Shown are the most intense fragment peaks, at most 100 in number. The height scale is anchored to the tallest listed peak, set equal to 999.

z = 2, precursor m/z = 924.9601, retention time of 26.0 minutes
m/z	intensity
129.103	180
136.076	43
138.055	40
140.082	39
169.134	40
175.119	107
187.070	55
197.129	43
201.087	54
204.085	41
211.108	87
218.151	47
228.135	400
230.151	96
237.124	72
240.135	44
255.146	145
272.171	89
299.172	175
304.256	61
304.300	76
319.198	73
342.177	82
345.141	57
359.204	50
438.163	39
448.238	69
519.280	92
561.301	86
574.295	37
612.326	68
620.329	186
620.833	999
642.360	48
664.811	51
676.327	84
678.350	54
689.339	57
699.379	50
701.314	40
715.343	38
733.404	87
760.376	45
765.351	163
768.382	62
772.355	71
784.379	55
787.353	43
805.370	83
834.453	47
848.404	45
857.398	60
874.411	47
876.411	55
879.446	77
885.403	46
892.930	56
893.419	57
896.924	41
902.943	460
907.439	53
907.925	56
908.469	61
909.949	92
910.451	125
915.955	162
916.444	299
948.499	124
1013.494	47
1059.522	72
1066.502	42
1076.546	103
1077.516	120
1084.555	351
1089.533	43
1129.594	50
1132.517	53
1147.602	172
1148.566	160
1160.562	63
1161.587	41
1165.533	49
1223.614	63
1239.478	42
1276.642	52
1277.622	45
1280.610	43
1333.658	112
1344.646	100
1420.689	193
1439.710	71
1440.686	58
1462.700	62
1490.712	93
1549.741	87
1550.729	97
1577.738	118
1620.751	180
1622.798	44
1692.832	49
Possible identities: {"TYQTDRPLNAC[Carbamidomethyl]GISPR": "secure, 98%"}
Modifications: carbamidomethylation on C11 | Theoretical neutral mass: 1847.8948 Da | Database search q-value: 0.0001 | Source protein: Eukaryotic translation initiation factor 3 subunit I (TGGT1_289830, A0A125YIM0) | Location: 227-242 | Species: Toxoplasma gondii | Neutral mass: 1847.906 Da | Order taken from the database: T1-T4, P7-L8, C11-I13
Annotation:
- immonium Y, 136.076
- y1, 175.119
- a2, 237.124
- y2-NH3, 255.146
- y2, 272.171
- y3-NH3, 342.177
- internal-QTD, 345.141
- y3, 359.204
- y11²⁺, 620.833
- y12²⁺, 678.350
- y6, 689.339
- y7, 760.376
- b6, 765.351
- y14-NH3²⁺, 784.379
- y8-NH3, 857.398
- y8, 874.411
- precursor-H2O²⁺, 915.955
- precursor-NH3²⁺, 916.444
- y10, 1084.555
- b9, 1089.533
- b10, 1160.562
- y13-NH3, 1439.710
- b13, 1490.712
- b14, 1577.738
Further peaks fit a co-eluting peptide: VQAESGEAQNTLTAETKA/2 at m/z 924.46, with y2 218.151, b2 228.135, b3 299.172, y3 319.198, y4 448.238, y5 519.280, y6 620.329, b7 701.314, y7 733.404, y8 834.453, y9 948.499, y11 1147.602, y12 1276.642, y13 1333.658, y14 1420.689, y15 1549.741

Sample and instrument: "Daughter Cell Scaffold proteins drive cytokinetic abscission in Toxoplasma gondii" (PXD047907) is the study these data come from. The sample was taken from Toxoplasma gondii GT1. Peptides were produced with trypsin as the protease. The mass spectrometer was Q Exactive.